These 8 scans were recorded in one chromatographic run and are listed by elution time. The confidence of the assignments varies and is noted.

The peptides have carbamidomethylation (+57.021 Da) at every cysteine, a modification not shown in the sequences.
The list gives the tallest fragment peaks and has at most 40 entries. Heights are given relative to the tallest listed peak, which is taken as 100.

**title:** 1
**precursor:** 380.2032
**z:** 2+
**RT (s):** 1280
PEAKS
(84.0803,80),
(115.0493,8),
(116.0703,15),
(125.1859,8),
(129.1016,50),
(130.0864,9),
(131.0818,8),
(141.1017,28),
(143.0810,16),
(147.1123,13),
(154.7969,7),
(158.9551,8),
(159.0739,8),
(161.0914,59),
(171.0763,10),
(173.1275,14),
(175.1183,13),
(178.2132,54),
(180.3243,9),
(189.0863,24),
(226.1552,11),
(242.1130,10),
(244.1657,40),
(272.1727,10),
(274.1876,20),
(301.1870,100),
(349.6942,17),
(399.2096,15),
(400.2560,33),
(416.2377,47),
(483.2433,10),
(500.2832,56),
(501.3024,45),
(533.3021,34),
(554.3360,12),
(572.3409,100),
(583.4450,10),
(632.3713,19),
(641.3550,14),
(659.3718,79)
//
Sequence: none found
Observed mass: 758.392 Da
Part of the spectrum fits: TSATVGPK (2+), giving y1+ 147.1123, b2+ 189.0863, y2+ 244.1657, y3+ 301.1870, y4+ 400.2560, y5+ 501.3024, y6+ 572.3409, y7+ 659.3718

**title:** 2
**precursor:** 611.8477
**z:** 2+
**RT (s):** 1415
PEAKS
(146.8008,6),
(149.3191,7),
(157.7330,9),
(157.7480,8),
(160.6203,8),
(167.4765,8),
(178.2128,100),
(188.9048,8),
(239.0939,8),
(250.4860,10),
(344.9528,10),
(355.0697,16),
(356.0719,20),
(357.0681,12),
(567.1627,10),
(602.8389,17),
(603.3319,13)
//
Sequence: unidentified
Observed mass: 1221.681 Da

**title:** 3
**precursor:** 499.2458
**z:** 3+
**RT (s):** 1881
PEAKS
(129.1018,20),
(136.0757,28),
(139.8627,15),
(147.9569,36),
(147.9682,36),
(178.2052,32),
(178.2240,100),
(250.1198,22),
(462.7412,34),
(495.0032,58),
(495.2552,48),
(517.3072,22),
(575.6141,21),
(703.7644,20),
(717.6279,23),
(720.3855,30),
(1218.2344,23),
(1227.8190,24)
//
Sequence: unidentified
Observed mass: 1494.716 Da

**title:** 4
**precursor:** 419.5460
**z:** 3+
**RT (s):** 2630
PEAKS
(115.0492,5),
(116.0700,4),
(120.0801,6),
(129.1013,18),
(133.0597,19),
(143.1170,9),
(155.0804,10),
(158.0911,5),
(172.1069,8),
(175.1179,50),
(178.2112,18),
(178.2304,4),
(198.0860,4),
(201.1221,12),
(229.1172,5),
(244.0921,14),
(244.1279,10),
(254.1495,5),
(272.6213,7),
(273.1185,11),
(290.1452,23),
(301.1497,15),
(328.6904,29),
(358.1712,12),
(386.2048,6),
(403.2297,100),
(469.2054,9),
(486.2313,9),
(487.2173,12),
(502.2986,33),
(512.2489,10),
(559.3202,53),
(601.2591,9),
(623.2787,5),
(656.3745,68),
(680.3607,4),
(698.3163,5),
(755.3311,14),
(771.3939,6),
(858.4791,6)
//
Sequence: unidentified
Observed mass: 1255.616 Da

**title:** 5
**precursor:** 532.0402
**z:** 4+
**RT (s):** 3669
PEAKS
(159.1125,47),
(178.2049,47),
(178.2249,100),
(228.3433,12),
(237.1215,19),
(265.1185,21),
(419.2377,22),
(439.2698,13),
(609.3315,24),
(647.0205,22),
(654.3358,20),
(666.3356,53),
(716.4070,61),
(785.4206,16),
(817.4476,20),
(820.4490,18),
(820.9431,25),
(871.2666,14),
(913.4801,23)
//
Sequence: unidentified
Observed mass: 2124.132 Da

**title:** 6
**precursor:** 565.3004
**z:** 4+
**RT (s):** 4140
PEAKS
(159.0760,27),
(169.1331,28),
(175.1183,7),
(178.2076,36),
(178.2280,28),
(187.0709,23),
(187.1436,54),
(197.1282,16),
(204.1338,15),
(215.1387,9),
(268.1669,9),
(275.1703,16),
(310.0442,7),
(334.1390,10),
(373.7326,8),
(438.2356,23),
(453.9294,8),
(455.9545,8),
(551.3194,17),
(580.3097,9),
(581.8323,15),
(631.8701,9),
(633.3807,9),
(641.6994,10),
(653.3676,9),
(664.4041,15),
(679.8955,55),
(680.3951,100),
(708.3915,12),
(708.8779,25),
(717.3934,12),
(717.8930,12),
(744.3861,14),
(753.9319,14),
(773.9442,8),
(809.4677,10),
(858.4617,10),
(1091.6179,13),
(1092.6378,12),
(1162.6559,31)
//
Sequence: unidentified
Observed mass: 2257.172 Da

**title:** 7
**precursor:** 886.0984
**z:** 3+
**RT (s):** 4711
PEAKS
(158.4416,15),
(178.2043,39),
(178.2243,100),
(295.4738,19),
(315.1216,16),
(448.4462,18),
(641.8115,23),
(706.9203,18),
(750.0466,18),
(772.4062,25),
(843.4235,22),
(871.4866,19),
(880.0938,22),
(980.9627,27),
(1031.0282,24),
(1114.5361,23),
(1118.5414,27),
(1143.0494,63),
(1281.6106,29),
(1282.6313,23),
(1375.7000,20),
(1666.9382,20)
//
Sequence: no peptide assigned
Observed mass: 2655.273 Da

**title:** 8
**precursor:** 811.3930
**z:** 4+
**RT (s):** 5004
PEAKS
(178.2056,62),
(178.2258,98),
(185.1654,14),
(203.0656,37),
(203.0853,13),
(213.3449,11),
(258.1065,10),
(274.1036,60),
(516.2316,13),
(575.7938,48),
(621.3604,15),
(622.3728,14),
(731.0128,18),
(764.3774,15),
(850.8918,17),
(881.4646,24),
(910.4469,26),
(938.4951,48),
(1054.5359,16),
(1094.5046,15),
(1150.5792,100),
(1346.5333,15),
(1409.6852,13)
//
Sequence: no peptide assigned
Observed mass: 3241.543 Da

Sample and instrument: Species: Homo sapiens. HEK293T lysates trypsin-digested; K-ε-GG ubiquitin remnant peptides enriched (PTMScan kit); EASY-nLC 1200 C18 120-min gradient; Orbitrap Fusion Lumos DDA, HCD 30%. Recorded for this sample: strain: HEK293T; material: cells; genotype: mysterin wild type overexpression; extract: K-ε-GG ubiquitin remnant peptide enrichment. The digesting enzyme was trypsin. Instrument used: Orbitrap Fusion Lumos. Fragmentation used: HCD.